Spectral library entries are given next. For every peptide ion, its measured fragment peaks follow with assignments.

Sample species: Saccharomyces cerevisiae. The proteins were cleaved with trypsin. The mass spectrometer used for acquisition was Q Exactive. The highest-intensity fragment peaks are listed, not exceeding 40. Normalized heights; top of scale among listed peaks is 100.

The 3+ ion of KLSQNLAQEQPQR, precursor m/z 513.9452
129.066|12;129.102|32;175.118|37 y1;200.102|9 int(AQ);200.618|10 y3²⁺;
209.127|9;240.097|13;241.081|9;242.149|10;303.177|9 y2;
329.169|10 y5²⁺;370.687|10;377.695|18;383.203|14 y3-NH3;384.195|10 y6-H2O²⁺;
400.229|98 y3;431.236|13;457.276|12 b4;505.802|9;510.280|10 y4-H2O;
511.265|18 y4-NH3;528.288|37 y4;554.294|35 b5-NH3;571.319|54 b5;626.307|9;
643.314|20;657.329|100 y5;659.320|9;667.379|8 b6-NH3;671.335|9;
684.404|41 b6;701.425|12;754.385|29;755.453|20;767.376|9 y6-H2O;
768.364|29 y6-NH3;785.388|70 y6;802.480|19;856.419|22 y7;899.525|36
Assignment confidence: 99%

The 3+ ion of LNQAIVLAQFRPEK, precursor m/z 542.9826
120.081|46 F immonium;129.102|27 y1-H2O;130.086|14 y1-NH3;136.075|15;147.112|25 y1;
157.133|17;171.149|67;175.119|24;183.112|19;185.128|20;
185.164|49;187.143|14;197.128|19;199.144|41;200.102|14;
211.107|15 b2-NH3;213.159|23;215.139|16;228.133|23 b2;246.155|17;
284.196|20 int(AIV);313.186|15 int(QAI);314.146|15 int(NQA);328.186|28;365.181|20;
374.213|21;505.253|17;562.275|100;633.311|73;672.326|14;
676.373|20 y5;746.395|32;747.389|16;804.432|22 y6;825.502|15;
872.525|15;875.471|57 y7;944.496|22;988.555|44 y8;1087.622|30 y9
Assignment confidence: 99%